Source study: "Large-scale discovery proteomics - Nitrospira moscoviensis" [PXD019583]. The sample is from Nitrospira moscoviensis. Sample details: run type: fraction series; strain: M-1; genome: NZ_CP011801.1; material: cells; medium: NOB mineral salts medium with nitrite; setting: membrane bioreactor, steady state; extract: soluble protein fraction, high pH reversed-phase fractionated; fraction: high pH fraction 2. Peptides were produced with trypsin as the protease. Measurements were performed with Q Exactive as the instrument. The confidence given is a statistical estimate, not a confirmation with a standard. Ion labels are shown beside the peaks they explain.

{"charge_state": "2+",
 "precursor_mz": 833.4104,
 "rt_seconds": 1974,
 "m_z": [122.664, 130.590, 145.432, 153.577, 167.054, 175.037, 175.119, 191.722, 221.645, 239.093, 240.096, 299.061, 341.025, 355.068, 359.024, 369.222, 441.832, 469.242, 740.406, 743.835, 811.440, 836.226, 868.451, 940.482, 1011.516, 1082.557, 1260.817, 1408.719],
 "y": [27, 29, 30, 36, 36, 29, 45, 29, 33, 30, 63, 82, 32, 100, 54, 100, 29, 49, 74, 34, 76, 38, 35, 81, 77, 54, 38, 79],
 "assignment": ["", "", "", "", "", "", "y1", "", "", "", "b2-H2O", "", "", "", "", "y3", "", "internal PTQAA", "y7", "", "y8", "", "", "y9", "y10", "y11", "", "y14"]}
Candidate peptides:
- QEPTQAAEAGSVQPPR (prob. 99%)
Chemical formula: C69H112N22O26
Calculated monoisotopic mass: 1664.8118 Da
Precursor mass error: -3.3 ppm
Share of listed intensity explained: 49%
Source protein: Putative NHL repeat protein (NITMOv2_1342, A0A0K2G9Z7)
Position in protein: 449-464
Species: Nitrospira moscoviensis
Measured neutral mass: 1664.806 Da
Order taken from the database: Q1-E2, P3-Q5, G10-Q13